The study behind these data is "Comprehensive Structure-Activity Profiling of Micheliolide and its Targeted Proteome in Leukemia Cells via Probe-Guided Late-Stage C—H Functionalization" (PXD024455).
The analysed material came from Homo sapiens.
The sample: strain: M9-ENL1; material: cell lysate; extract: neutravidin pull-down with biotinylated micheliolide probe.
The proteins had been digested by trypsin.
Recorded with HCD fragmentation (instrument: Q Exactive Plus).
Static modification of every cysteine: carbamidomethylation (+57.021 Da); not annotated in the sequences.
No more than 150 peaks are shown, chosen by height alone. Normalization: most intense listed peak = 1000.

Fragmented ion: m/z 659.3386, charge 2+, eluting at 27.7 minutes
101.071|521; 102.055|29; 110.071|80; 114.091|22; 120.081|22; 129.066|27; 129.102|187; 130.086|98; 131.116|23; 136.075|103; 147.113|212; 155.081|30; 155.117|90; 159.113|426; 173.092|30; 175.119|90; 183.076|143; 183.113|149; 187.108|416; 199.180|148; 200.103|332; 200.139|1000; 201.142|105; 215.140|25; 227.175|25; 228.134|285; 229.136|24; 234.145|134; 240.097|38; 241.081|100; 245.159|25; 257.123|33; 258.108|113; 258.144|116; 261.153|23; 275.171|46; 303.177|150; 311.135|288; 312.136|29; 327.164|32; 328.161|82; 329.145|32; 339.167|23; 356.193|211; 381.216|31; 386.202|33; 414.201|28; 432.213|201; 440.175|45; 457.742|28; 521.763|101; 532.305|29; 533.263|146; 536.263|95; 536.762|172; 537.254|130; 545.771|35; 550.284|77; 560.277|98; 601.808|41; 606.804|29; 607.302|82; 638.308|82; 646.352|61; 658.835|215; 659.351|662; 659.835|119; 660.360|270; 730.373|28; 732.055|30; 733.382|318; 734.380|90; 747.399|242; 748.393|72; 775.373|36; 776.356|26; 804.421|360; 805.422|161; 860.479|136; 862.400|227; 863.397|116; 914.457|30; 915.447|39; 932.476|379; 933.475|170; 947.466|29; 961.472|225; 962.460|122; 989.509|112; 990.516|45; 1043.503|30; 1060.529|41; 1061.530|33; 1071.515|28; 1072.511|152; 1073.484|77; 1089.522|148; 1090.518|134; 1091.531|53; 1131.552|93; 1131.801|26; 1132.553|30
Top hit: SVAQQASLTEQR (prob. 99%)
Chemical formula: C53H92N18O21
Calculated monoisotopic mass: 1316.6684 Da
Precursor mass error: -4.4 ppm
Bonds covered: 10 of 11
From protein: Rap1 GTPase-GDP dissociation stimulator 1 (RAP1GDS1, P52306)
Protein positions: 591-602
Organism: Homo sapiens
Residues the ladder does not order: S1-V2
Marked peaks:
101.071 → imm. Q
159.113 → a2
187.108 → b2
932.476 → y8
804.421 → y7
733.382 → y6
432.213 → y3
933.475 → y8 13C
805.422 → y7 13C
303.177 → y2
533.263 → y4
258.144 → b3
521.763 → y9-H2O++
175.119 → y1
734.380 → y6 13C
328.161 → int AQQ
607.302 → y11-NH3++
646.352 → y5
1060.529 → y9
915.447 → y8-NH3
386.202 → b4
1061.530 → y9 13C
914.457 → y8-H2O
1043.503 → y9-NH3
102.055 → imm. E
457.742 → y8-H2O++